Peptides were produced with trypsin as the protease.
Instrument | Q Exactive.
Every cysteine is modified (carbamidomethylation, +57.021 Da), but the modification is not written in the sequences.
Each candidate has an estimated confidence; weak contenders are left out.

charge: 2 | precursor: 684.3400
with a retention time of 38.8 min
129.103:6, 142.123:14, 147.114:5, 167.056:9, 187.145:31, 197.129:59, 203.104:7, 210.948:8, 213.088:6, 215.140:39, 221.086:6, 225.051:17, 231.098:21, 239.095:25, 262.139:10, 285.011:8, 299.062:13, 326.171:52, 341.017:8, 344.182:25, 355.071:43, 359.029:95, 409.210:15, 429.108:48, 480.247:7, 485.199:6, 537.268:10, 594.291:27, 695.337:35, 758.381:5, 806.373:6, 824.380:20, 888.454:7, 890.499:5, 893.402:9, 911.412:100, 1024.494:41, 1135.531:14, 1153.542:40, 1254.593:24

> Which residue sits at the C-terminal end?
Lysine, K.

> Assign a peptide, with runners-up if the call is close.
{"ITEISETGGAFDK": 0.99}

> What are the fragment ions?
129.103: y1-H2O, 147.114: y1, 187.145: a2, 197.129: b2-H2O, 203.104: TE-CO internal, 213.088: TE-H2O internal, 215.140: b2, 231.098: TE internal, 262.139: y2, 326.171: b3-H2O, 344.182: b3, 409.210: y3, 480.247: y4, 537.268: y5, 594.291: y6, 695.337: y7, 806.373: y8-H2O, 824.380: y8, 893.402: y9-H2O, 911.412: y9, 1024.494: y10, 1135.531: y11-H2O, 1153.542: y11, 1254.593: y12

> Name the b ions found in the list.
b2 and b3.

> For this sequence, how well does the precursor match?
The calculated value is m/z 684.3381, and the resulting error is +2.8 ppm.

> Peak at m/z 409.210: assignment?
m/z 409.210 represents y3, namely the last 3 residues (FDK), charge 1+.

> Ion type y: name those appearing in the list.
y1, y2, y3, y4, y5, y6, y7, y8, y9, y10, y11 and y12.